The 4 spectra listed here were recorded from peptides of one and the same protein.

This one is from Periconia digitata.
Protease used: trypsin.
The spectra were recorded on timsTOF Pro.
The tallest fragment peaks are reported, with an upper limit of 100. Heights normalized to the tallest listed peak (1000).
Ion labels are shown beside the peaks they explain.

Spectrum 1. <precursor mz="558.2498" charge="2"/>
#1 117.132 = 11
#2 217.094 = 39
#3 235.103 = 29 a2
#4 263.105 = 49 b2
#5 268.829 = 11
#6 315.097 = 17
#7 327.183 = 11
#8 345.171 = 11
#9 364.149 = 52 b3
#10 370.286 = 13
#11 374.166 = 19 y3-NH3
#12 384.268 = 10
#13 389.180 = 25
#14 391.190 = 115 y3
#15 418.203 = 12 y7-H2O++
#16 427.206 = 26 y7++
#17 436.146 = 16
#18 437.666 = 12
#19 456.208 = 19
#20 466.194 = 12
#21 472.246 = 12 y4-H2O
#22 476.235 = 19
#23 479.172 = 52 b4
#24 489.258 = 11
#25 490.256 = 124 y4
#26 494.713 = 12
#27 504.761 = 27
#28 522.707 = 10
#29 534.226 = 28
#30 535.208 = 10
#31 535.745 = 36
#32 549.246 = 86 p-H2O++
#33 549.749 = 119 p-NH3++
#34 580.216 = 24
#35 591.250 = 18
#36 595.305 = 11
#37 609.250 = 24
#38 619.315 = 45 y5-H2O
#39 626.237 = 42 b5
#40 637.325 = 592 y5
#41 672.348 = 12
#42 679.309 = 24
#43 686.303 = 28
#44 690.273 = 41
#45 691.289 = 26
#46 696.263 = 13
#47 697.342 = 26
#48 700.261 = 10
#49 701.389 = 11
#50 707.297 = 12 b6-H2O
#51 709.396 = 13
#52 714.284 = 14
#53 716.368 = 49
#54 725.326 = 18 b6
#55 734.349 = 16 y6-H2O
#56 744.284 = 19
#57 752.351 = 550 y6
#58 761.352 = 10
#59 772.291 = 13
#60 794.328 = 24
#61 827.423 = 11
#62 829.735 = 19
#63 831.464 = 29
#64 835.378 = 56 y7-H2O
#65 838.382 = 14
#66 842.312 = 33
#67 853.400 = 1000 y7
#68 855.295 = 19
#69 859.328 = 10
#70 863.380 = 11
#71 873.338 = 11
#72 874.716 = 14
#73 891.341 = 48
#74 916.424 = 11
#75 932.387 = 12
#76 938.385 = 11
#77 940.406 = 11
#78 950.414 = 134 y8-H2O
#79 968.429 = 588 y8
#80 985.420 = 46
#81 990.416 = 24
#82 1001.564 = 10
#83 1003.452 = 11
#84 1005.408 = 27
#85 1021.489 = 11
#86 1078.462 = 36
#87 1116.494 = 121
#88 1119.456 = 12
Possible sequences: {"FDTDFVESR": "near certain, 99%"}

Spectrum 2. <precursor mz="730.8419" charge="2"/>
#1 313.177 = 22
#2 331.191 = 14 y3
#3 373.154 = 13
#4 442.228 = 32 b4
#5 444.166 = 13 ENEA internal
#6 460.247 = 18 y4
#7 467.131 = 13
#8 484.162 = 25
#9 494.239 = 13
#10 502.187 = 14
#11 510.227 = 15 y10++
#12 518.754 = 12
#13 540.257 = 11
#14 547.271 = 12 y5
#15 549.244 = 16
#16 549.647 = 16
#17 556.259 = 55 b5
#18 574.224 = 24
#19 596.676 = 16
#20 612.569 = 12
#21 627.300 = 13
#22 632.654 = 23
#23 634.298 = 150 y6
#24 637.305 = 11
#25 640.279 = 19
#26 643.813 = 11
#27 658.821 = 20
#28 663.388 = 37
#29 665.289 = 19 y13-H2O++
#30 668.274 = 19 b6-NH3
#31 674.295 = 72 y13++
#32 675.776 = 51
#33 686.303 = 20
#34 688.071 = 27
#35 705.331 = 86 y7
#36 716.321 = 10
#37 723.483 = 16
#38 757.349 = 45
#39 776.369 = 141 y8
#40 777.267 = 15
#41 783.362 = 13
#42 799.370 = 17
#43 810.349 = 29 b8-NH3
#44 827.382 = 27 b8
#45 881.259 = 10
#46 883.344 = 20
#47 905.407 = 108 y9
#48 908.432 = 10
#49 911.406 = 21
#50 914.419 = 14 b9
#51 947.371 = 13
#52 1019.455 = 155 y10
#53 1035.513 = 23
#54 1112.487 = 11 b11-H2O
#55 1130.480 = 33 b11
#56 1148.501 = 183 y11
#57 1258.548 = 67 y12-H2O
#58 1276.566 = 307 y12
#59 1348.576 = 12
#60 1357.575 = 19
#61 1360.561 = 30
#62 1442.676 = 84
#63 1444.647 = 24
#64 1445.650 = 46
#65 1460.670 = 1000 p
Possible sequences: {"IAQENEAASSEPSK": "near certain, 99%"}

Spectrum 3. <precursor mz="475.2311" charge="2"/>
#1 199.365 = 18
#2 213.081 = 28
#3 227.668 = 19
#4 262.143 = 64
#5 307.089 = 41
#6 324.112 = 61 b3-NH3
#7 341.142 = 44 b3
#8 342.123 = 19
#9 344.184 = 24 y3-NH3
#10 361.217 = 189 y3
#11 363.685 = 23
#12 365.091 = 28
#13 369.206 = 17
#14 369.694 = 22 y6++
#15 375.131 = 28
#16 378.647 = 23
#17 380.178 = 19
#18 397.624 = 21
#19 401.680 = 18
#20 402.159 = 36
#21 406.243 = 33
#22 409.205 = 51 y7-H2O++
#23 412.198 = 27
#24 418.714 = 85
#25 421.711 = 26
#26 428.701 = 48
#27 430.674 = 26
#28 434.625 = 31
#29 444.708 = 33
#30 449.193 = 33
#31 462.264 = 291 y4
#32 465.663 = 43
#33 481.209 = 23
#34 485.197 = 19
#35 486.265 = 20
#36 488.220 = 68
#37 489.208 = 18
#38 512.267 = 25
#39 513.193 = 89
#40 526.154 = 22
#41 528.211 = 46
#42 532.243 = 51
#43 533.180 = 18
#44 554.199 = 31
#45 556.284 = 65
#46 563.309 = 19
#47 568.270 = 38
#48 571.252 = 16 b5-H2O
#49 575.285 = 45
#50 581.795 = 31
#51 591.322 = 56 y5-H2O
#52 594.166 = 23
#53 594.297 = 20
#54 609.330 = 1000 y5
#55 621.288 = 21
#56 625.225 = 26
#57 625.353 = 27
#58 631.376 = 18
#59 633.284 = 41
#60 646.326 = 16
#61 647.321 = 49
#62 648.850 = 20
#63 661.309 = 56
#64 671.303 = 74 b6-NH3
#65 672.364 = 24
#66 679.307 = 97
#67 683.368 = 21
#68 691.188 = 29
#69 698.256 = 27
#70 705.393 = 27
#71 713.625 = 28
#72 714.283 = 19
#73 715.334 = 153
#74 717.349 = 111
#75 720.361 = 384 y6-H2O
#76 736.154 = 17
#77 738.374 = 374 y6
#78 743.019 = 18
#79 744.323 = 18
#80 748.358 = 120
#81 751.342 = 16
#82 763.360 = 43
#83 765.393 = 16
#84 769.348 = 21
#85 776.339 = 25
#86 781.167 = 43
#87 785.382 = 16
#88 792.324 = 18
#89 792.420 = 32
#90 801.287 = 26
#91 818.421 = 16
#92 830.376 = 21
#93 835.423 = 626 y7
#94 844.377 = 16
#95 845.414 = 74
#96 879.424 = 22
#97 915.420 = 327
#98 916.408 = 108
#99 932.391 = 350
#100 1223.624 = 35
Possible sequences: {"NPEFTVSR": "very likely, 90%"}

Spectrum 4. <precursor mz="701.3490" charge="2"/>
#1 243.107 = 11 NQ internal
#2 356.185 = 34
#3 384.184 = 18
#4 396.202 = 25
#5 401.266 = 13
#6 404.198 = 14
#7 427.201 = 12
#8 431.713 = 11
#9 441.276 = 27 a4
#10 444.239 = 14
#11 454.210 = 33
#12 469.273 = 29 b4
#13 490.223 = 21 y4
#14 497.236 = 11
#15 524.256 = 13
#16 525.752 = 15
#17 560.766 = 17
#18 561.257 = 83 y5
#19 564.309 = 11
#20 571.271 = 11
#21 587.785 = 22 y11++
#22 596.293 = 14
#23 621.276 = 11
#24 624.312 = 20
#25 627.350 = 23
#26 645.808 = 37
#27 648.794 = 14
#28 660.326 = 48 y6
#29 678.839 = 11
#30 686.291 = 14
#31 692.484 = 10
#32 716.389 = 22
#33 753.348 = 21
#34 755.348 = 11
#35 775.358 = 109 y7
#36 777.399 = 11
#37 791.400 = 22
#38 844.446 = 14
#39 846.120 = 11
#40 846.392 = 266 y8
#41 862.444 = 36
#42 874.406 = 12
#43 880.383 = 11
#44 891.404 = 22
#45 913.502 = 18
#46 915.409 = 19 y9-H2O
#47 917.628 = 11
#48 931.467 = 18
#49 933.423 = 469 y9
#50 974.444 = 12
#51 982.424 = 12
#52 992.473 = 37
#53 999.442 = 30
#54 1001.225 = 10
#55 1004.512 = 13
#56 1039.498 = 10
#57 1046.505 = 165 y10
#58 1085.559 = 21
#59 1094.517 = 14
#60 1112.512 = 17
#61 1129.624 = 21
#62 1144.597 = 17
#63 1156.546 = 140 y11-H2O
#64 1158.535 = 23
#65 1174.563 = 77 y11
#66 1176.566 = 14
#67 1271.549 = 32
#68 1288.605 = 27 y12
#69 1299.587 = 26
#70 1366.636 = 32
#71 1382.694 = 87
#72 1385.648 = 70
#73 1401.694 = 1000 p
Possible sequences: {"LNQLSADVADAER": "near certain, 99%"}

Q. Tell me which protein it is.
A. PX domain-containing protein (PDIGIT_LOCUS8924, A0A9W4XLC3).

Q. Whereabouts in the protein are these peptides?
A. IAQENEAASSEPSK (69-82), NPEFTVSR (248-255), FDTDFVESR (288-296), LNQLSADVADAER (506-518).

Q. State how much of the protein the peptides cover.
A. In residues: 44 of 629, or 7%.